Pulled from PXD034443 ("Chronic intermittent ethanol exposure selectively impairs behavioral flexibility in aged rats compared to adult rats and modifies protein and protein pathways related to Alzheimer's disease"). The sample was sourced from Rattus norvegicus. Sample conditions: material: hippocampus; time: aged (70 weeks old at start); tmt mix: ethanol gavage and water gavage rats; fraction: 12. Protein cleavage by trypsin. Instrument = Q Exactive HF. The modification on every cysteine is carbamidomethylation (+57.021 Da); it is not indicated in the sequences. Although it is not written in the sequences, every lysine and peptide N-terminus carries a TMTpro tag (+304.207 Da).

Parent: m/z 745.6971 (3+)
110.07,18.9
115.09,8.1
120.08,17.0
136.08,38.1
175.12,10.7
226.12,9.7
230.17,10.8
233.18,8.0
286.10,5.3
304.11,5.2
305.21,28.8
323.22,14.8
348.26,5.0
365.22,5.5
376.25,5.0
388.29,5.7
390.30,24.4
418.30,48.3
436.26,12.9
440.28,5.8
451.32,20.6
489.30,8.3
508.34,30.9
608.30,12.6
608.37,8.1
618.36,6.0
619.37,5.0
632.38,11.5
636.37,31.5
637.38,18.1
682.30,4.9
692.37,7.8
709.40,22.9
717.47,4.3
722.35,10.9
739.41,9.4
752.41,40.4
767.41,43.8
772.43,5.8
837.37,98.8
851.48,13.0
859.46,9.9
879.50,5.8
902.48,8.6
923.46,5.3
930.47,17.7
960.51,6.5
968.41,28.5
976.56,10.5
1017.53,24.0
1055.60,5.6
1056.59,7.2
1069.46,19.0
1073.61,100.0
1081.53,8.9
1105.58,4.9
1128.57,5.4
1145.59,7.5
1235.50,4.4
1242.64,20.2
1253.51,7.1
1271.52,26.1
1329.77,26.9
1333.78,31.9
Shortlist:
1. MGDNDMTSDLVDEGK (0.99)
Chemical formula: C79[13C]14H153N19[15N]4O35S2
Monoisotopic mass: 2234.0692 Da
Mass error: +0.1 ppm
Bonds covered: 12 of 14
Protein match: LMBR1 domain containing 2 (Lmbrd2, D3ZUP8)
Neutral mass: 2234.069 Da
Residues the ladder does not order: G2-D3, S8-D9
Ions assigned: 451.32 = y1, 508.34 = y2, 637.38 = y3, 752.41 = y4, 851.48 = y5, 436.26 = b1, 608.30 = b3, 722.35 = b4, 837.37 = b5, 968.41 = b6, 1069.46 = b7, 1271.52 = b9, 619.37 = y3-H2O, 1253.51 = b9-H2O, 286.10 = int(TSD-H2O), 304.11 = int(TSD), 305.21 = intact tag